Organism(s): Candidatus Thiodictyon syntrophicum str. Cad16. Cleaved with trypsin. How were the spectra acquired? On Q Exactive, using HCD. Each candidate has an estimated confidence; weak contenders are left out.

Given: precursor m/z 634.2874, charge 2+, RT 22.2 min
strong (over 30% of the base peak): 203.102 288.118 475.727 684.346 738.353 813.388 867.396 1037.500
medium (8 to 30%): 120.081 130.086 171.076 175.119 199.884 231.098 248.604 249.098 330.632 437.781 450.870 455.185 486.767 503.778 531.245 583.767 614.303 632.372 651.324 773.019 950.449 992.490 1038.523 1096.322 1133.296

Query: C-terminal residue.
Arginine, R.

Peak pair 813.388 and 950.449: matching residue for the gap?
Delta = 137.061; match: histidine (H) (residue mass 137.059).

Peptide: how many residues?
The peptide is 10 residues long.

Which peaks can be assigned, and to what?
120.08: immonium F; 171.08: b2-H2O; 175.12: y1; 455.19: b4; 475.73: y7²⁺; 531.25: y8-H2O²⁺; 583.77: y9²⁺; 684.35: y5; 813.39: y6; 950.45: y7

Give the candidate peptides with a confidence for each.
TSEHENTFFR (confidence 99%)

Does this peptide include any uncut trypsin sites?
It has none.